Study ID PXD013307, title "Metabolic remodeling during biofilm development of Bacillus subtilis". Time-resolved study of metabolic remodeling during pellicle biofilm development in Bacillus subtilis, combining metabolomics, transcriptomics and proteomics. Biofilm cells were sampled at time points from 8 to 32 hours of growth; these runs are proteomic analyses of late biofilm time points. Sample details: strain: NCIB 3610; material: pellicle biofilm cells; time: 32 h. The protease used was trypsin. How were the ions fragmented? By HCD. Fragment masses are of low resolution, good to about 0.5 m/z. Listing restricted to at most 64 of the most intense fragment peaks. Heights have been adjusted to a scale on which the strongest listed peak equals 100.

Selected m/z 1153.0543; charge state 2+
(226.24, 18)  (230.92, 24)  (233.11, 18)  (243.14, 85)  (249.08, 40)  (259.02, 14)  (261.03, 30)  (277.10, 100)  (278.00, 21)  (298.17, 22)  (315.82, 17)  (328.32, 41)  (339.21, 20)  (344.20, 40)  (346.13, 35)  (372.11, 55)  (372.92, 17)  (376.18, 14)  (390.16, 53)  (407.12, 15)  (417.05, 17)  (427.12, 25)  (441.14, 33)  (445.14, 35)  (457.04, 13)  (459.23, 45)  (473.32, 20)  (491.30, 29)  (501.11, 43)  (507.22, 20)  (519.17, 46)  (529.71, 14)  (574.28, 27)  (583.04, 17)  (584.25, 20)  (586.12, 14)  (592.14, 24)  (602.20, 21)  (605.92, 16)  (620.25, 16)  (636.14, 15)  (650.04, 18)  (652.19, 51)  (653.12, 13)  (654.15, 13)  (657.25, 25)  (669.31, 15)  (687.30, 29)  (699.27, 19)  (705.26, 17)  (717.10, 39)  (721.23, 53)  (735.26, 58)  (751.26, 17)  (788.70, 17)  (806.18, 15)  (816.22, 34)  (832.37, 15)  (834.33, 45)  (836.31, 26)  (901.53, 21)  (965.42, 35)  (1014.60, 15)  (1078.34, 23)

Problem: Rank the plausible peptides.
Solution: EFLETDVPAPQIEDANEM(+15.99)LK (0.99)

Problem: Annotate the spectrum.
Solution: [(243.14, "y2-NH3"), (249.08, "a2"), (259.02, "b2-H2O"), (277.10, "b2"), (372.11, "b3-H2O"), (372.92, "b3-H2O 13C"), (390.16, "b3"), (407.12, "y3"), (501.11, "b4-H2O"), (519.17, "b4"), (602.20, "b5-H2O"), (620.25, "b5"), (652.19, "y11++"), (721.23, "y6"), (735.26, "b6"), (834.33, "b7"), (836.31, "y7"), (965.42, "y8"), (1078.34, "y9")]

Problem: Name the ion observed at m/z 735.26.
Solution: m/z 735.26 = b6; the first 6 residues (EFLETD), charge 1+.